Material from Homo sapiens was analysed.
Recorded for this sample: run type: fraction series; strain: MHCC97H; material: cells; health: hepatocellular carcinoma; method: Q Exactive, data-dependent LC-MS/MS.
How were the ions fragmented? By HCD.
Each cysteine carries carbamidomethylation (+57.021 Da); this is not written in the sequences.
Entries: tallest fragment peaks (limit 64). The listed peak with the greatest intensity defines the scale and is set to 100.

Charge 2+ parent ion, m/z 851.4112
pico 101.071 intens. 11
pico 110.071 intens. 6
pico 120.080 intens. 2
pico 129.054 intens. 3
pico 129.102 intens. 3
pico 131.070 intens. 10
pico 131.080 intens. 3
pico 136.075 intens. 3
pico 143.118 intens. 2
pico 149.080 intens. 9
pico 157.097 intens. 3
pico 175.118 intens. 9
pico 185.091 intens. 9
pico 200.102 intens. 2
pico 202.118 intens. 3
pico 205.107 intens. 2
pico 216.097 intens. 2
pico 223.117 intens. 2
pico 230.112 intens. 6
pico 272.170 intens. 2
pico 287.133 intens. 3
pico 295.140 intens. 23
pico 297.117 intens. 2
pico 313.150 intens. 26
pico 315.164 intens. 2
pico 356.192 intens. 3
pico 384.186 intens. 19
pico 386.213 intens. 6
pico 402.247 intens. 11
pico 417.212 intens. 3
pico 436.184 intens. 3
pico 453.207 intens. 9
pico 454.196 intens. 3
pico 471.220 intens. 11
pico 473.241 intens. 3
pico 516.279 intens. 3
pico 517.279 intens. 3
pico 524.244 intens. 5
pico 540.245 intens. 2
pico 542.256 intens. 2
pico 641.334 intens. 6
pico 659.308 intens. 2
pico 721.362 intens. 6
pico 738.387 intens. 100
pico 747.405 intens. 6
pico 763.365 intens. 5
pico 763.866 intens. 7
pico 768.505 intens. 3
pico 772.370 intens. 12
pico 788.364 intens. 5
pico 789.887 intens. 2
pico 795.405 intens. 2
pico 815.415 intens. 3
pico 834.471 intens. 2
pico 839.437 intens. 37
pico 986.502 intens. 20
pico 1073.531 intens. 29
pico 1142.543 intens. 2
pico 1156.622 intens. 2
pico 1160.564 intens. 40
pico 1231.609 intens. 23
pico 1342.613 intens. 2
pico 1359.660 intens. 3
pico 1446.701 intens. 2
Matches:
- SAPSQASSFTPPASGGPR (confidence 99%)
Modified residues: none | Formula: C72H112N22O26 | Monoisotopic mass: 1700.8118 Da | Mass error: -2.3 ppm | Matched intensity: 80% | Bond coverage: 14 of 17 | From protein: Protein transport protein Sec24C (SEC24C, P53992) | Taxon: Homo sapiens | Precursor neutral mass: 1700.808 Da
Marked peaks: {"101.071": "imm. Q", "120.080": "imm. F", "131.080": "a2", "157.097": "int. PS-CO", "175.118": "y1", "185.091": "int. PS", "200.102": "int. QA", "216.097": "int. SQ", "272.170": "y2", "287.133": "int. SQA", "295.140": "int. PSQ-H2O", "313.150": "int. PSQ", "384.186": "int. APSQ", "386.213": "y4", "453.207": "b5-H2O", "454.196": "b5-NH3", "471.220": "b5", "473.241": "y5", "524.244": "b6-H2O", "542.256": "b6", "641.334": "y7", "721.362": "y8-NH3", "738.387": "y8", "763.365": "y16-H2O 2+", "763.866": "y16-NH3 2+", "772.370": "y16 2+", "839.437": "y9", "986.502": "y10", "1073.531": "y11", "1142.543": "y12-H2O", "1160.564": "y12", "1231.609": "y13", "1359.660": "y14", "1446.701": "y15"}